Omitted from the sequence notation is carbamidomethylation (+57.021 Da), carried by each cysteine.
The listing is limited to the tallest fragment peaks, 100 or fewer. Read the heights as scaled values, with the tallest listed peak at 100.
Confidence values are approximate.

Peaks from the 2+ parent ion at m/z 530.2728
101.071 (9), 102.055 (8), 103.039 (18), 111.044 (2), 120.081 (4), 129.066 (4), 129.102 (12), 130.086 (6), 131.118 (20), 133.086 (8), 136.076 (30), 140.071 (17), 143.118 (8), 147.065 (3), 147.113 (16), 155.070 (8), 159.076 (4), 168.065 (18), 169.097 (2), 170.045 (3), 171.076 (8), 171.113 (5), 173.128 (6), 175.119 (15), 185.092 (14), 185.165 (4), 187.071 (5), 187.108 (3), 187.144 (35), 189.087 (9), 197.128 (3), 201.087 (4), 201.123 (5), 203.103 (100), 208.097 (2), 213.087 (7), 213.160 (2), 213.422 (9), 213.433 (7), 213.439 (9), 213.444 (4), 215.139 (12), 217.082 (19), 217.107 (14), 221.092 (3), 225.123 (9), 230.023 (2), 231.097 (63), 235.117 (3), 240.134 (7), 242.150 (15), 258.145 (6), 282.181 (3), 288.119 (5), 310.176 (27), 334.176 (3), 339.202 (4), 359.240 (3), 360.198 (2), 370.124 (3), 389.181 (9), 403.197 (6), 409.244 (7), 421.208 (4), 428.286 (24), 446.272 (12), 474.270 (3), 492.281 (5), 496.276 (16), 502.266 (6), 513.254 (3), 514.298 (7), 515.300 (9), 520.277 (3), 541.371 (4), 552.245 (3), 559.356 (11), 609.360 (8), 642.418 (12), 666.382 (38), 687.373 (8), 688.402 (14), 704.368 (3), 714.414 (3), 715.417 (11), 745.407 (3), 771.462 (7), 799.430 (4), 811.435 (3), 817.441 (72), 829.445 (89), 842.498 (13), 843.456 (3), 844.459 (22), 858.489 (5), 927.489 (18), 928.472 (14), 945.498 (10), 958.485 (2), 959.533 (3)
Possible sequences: {"TEYGLSVYK": 0.99}
Mods: none | Chemical formula: C49H74N10O16 | Monoisotopic mass: 1058.5284 Da | Precursor error: +2.5 ppm | Cleavages seen: 8 of 8 | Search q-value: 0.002 | Source protein: DNA replication licensing factor MCM3 (MCM3, P25205) | Residues: 186-194 | Precursor neutral mass: 1058.531 Da | Cleavage: one end was not made by the enzyme | Residues the ladder does not order: none
Ions assigned: 203.10 a2, 829.45 y7, 231.10 b2, 666.38 y6, 136.08 Y immonium, 310.18 y2, 496.28 y4, 147.11 y1, 129.10 y1-H2O, 609.36 y5, 102.06 E immonium, 409.24 y3, 240.13 internal GLS-H2O, 213.09 b2-H2O, 130.09 y1-NH3, 258.15 internal GLS, 421.21 internal YGLS, 811.44 y7-H2O, 334.18 internal YGL, 958.49 y8

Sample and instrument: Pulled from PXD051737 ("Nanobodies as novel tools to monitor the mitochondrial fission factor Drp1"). The sample was sourced from Homo sapiens. Experimental condition: strain: U2OS; material: cell lysate pull-down (bound fraction); extract: nanotrap immunoprecipitation. The peptides result from digestion with trypsin. The mass spectrometer used for acquisition was Q Exactive HF. Fragment m/z values are singly charged equivalents where a charge could be assigned, and as recorded otherwise.